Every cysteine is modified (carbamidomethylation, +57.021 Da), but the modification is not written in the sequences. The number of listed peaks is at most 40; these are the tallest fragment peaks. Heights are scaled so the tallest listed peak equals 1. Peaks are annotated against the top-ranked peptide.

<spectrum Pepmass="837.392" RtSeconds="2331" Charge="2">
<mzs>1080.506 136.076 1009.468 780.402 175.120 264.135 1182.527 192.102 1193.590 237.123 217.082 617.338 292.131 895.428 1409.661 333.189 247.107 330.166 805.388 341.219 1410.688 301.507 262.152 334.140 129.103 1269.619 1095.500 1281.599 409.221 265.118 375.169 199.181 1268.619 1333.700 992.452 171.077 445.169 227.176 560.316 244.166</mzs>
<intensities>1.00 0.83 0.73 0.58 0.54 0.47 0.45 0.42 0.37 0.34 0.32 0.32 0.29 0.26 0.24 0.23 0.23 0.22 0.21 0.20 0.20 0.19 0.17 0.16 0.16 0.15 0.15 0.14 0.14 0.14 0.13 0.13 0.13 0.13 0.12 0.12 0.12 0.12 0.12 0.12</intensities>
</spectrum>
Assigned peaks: y1+ +R = 175.120, y2+ +S = 262.152, y3+ +A = 333.189, y5+ +NL = 560.316, y6+ +G = 617.338, y7+ +Y = 780.402, y8+ +D = 895.428, y9+ +N = 1009.468, y10+ +A = 1080.506, y11+ +L = 1193.590, y13+ +SE = 1409.661, b2+ +YT = 265.118, y9-NH3+ = 992.452, b2-H2O+ = 247.107, b3-H2O+ = 334.140, a2+ = 237.123, int(SE) = 217.082, int(SEL) = 330.166, immonium Y = 136.076
Top candidate: YTSELANDYGNLASR [99%]
PTMs: none | Theoretical neutral mass: 1672.7693 Da | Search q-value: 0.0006 | Protein match: Methionine--tRNA ligase (metG, A0ABY6I8N3) | Residues: 358-372 | Order not shown by the fragments: Y1-T2, S3-E4, N11-L12

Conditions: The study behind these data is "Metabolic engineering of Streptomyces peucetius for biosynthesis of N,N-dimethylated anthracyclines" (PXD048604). Sample organism: Streptomyces peucetius subsp. caesius. Digestion: trypsin. Acquisition: HCD on Q Exactive HF.